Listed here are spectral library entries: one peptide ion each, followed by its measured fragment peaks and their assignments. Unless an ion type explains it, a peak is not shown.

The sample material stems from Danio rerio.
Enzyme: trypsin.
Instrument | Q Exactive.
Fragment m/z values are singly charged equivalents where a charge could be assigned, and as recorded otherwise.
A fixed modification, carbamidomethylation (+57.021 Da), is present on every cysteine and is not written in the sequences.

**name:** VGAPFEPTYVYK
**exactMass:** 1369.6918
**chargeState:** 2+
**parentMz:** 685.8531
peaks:
102.055|7.9 immonium E
120.081|35.4 immonium F
129.102|27.2 a2+
130.086|12.0 y1-NH3+
136.076|37.7 immonium Y
147.113|23.9 y1+
157.097|48.3 b2+
228.134|13.8 b3+
310.175|20.0 y2+
344.159|5.5 int. PTY-H2O
362.171|19.3 int. PTY
374.170|30.4 int. PFE
461.239|12.2 int. PTYV
770.406|67.0 y6+
899.449|31.4 y7+
1046.516|30.4 y8+
1143.569|100.0 y9+
//
How sure: firm, 99%

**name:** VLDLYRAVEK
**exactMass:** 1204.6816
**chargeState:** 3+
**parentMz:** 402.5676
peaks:
102.055|2.8 immonium E
129.102|19.2 y1-H2O+
130.086|14.9 y1-NH3+
136.076|100.0 immonium Y
147.113|23.1 y1+
185.165|18.2 a2+
213.160|2.9 b2+
258.145|6.8 y2-H2O+
603.343|2.3 parent++
765.423|8.7 y6+
831.476|2.3 b7+
878.507|15.9 y7+
993.535|27.2 y8+
1106.619|18.7 y9+
//
How sure: firm, 99%

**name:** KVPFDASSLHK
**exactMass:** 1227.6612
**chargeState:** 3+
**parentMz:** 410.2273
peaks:
110.071|34.6 immonium H
120.081|47.2 immonium F
129.102|100.0 y1-H2O+
130.086|23.5 y1-NH3+
147.113|41.2 y1+
211.145|7.0 b2-NH3+
266.161|9.5 y2-H2O+
284.171|21.5 y2+
286.162|5.5 y5++
325.222|5.4 b3+
360.155|31.5 int. PFD
431.189|8.2 int. PFDA
472.294|5.4 b4+
484.286|17.0 y4+
571.317|24.2 y5+
587.318|10.3 b5+
642.352|9.6 y6+
757.385|17.5 y7+
904.447|14.2 y8+
1001.503|21.1 y9+
//
How sure: firm, 99%

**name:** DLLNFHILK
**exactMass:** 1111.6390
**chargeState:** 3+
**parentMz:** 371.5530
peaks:
110.072|10.8 immonium H
120.081|2.8 immonium F
129.102|12.0 y1-H2O+
130.086|10.2 y1-NH3+
147.113|16.0 y1+
199.181|4.6 int. LL-CO
200.139|1.8 int. LN-CO
201.123|100.0 a2+
211.108|5.4 b2-H2O+
223.155|3.8 int. HI-CO
227.175|1.7 int. LL
228.134|5.2 int. LN
229.118|6.6 b2+
251.150|4.8 int. HI
260.197|7.5 y2+
285.134|8.3 int. FH
364.235|1.6 int. HIL
373.280|5.7 y3+
398.220|8.3 int. FHI
399.177|11.7 int. NFH
434.259|1.7 y7-NH3++
510.340|8.5 y4+
512.260|11.8 int. LNFH
657.407|17.5 y5+
754.424|8.8 y6-NH3+
771.450|25.0 y6+
884.535|7.6 y7+
//
How sure: firm, 99%